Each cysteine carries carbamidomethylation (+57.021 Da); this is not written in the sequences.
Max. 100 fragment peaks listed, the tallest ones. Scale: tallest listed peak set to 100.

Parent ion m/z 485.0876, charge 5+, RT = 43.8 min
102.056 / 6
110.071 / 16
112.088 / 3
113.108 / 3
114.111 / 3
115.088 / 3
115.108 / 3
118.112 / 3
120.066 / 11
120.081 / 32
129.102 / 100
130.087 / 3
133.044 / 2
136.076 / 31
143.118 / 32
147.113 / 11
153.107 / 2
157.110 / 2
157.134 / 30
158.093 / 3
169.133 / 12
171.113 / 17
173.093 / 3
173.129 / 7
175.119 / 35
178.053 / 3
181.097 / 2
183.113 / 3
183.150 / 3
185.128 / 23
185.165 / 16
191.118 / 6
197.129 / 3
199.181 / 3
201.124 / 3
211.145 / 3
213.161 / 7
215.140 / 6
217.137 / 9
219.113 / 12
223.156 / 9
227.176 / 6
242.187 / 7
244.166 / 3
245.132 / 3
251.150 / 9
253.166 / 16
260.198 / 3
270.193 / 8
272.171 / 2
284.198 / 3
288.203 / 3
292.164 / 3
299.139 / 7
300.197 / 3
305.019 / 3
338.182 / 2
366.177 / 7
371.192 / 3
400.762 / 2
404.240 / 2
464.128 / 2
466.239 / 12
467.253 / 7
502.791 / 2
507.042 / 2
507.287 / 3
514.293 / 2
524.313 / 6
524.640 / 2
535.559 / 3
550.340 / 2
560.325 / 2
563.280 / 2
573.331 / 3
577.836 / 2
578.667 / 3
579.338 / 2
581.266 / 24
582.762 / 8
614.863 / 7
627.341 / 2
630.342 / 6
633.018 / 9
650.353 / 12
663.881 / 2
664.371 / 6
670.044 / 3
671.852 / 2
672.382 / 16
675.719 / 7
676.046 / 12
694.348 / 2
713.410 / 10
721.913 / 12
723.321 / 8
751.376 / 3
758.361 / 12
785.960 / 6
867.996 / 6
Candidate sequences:
1. LAVLKYYKVDENGKISRLRR	confident
Theoretical neutral mass: 2420.4016 Da
Mass error: +0.0 ppm
Share of listed intensity explained: 27%
Backbone bonds with an ion: 13 of 19
Source protein: Ubiquitin-ribosomal protein eS31 fusion protein (RPS27A, P62979)
Position in protein: 100-119
Protein's organism: Homo sapiens
Peaks accounted for:
- 175.119: y1 +R
- 400.762: y6²⁺
- 550.340: y9²⁺ +NGK
- 614.863: y10²⁺ +E
- 672.382: y11²⁺ +D
- 721.913: y12²⁺ +V
- 785.960: y13²⁺ +K
- 524.313: y13³⁺
- 578.667: y14³⁺ +Y
- 633.018: y15³⁺ +Y
- 675.719: y16³⁺ +K
- 713.410: y17³⁺ +L
- 185.128: b2 +LA
- 284.198: b3 +V
- 867.996: b15²⁺
- 157.110: y1-H2O
- 158.093: y1-NH3
- 157.134: a2
- 102.056: imm(E)
- 112.088: imm(R-NH3)
- 136.076: imm(Y)

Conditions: The sample under study is from Homo sapiens. The sample: material: colon tissue; method: LC-MS/MS, Q Exactive HF. The enzyme used for digestion was trypsin. These are HCD spectra.